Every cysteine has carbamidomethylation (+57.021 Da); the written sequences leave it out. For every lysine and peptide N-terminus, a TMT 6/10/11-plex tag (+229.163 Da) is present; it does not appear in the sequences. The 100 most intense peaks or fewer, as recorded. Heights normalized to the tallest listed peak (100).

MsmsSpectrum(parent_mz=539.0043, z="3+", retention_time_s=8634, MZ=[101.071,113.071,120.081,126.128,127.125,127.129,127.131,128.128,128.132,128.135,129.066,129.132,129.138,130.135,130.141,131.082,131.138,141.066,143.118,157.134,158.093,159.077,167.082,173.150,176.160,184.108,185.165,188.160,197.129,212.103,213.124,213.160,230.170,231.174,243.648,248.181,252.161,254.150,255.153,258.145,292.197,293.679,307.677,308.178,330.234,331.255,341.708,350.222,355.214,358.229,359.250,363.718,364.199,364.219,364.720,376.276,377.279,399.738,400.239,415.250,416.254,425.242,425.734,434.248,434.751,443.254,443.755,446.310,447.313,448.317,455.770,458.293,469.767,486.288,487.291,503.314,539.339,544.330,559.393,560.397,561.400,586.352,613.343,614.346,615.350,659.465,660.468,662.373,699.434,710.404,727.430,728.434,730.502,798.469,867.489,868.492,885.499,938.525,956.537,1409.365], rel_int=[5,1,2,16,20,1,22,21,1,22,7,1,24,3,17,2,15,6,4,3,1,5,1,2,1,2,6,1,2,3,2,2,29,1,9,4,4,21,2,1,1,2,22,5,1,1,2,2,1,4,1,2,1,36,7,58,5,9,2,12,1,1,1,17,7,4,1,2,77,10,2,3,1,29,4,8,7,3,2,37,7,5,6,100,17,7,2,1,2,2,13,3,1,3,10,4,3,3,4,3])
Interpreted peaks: 376.276 y(1); 447.313 y(2); 560.397 y(3); 659.465 y(4); 330.234 y(4) 2+; 730.502 y(5); 358.229 b(1); 415.250 b(2); 486.288 b(3); 614.346 b(4); 727.430 b(5); 798.469 b(6); 885.499 b(7); 956.537 b(8); 359.250 y(1)-NH3; 710.404 b(5)-NH3; 867.489 b(7)-H2O; 938.525 b(8)-H2O; 458.293 a(3); 586.352 a(4); 699.434 a(5); 129.066 int(GA); 131.082 int(AS-CO); 141.066 int(AS-H2O); 159.077 int(AS); 185.165 int(VL-CO); 213.160 int(VL); 258.145 int(SAV); 101.071 imm. Q; 230.170 whole tag; 126.128 tag reporter; 127.125 tag reporter; 127.129 tag reporter; 127.131 tag reporter; 128.128 tag reporter; 128.132 tag reporter; 128.135 tag reporter; 129.132 tag reporter; 129.138 tag reporter; 130.135 tag reporter; 130.141 tag reporter; 131.138 tag reporter; 231.174 whole tag isotope; 377.279 y(1) isotope; 416.254 b(2) isotope; 448.317 y(2) isotope; 487.291 b(3) isotope; 561.400 y(3) isotope; 615.350 b(4) isotope; 660.468 y(4) isotope; 728.434 b(5) isotope; 868.492 b(7)-H2O isotope
Ranking:
#1 QGAQLASAVLAK (confidence 99%)
Modified residues: only the fixed ones
Formula: C66[13C]8H129N17[15N]2O20
Theoretical neutral mass: 1613.9870 Da
Error: +2.5 ppm
Explained intensity: 75%
Bonds covered: 11 of 11
Source protein: Uncharacterized protein (EMIHUDRAFT_237243, R1EYP9)
Location: 81-92
Measured neutral mass: 1613.991 Da
Residues the ladder does not order: none

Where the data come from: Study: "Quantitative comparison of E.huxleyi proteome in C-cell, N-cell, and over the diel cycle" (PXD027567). The sample derives from Emiliania huxleyi. The sample was digested using trypsin. MS2 spectra: HCD, acquired on Q Exactive HF.